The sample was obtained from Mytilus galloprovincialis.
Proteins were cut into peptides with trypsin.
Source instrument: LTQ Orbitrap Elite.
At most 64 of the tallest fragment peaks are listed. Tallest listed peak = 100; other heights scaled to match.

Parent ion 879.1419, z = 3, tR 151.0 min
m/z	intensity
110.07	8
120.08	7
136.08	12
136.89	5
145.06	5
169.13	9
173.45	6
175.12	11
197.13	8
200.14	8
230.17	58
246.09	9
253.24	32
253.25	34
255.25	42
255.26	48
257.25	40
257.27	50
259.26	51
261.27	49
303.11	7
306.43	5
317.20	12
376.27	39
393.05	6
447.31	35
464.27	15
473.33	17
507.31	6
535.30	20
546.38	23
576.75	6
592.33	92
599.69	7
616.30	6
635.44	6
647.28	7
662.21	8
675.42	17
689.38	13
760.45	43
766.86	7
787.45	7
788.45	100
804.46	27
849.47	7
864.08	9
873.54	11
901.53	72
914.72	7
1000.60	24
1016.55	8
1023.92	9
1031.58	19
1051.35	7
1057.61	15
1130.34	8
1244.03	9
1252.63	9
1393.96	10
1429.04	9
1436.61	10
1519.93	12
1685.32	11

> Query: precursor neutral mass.
Taking the proton mass 1.00728 off the m/z and then multiplying by 3 gives 2634.404 Da.

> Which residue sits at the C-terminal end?
Lysine, written K.

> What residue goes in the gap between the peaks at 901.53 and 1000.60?
Taking the difference yields 99.07, in agreement with valine (V), residue mass 99.07.

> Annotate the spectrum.
imm(F)	120.08
int. GS	145.06
int. PV-CO	169.13
int. PV	197.13
cleaved tag	230.17
int. MN	246.09
int. GMN	303.11
b1+	317.20
y1+	376.27
y2+	447.31
b2+	464.27
a3+	507.31
b3+	535.30
y3+	546.38
b4+	592.33
y4+	675.42
b5+	689.38
a6+	760.45
y5-NH3+	787.45
b6+	788.45
y5+	804.46
a7+	873.54
b7+	901.53
b8+	1000.60
y7+	1031.58
b9+	1057.61

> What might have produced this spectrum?
1) [+229.1629]-SFAGPVLVGSSQGGMNIEEVAK[+229.1629] (99%)

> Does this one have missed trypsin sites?
The peptide contains none.

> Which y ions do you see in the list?
y1, y2, y3, y4, y5 and y7.

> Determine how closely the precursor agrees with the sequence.
A theoretical m/z of 879.1437 puts the error at -2.1 ppm.

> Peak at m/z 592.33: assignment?
Ion: b4+. m/z: 592.33. Corresponds to the first 4 residues (SFAG), charge 1+.